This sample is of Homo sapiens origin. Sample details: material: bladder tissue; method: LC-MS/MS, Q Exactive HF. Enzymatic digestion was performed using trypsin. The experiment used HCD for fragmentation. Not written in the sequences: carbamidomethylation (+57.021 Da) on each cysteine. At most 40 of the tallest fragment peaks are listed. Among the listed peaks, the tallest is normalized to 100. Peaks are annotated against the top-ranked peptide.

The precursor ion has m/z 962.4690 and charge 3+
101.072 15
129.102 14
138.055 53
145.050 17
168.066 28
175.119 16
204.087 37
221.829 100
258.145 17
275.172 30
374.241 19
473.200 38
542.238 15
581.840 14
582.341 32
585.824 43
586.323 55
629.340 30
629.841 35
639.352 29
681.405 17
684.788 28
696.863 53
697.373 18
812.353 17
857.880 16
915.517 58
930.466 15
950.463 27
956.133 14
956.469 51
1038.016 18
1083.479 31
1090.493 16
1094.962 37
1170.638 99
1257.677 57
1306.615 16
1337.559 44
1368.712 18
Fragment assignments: 101.072 = Imm-Q | 129.102 = y1-H2O | 258.145 = y2-NH3 | 275.172 = y2 | 374.241 = y3 | 542.238 = b10 2+ | 585.824 = y11 2+ | 586.323 = y11 2+ iso1 | 629.340 = y12 2+ | 629.841 = y12 2+ iso1 | 681.405 = y6 | 684.788 = b13-H2O 2+ | 857.880 = b16 2+ | 915.517 = y8 | 956.133 = parent-H2O 3+ | 956.469 = parent-H2O 3+ iso1 | 1083.479 = b10 | 1170.638 = y11 | 1257.677 = y12 | 1368.712 = y13-NH3
Peptide: TTANHDSENLTDSLQSPSAPHHAVVQK isolated at M+1, 90%
PTMs: none; Chemical formula: C120H190N38O45; Theoretical neutral mass: 2883.3747 Da; Explained intensity: 51%; Backbone bonds with an ion: 7 of 26; Source protein: Lysosomal-trafficking regulator (LYST, Q99698); Organism: Homo sapiens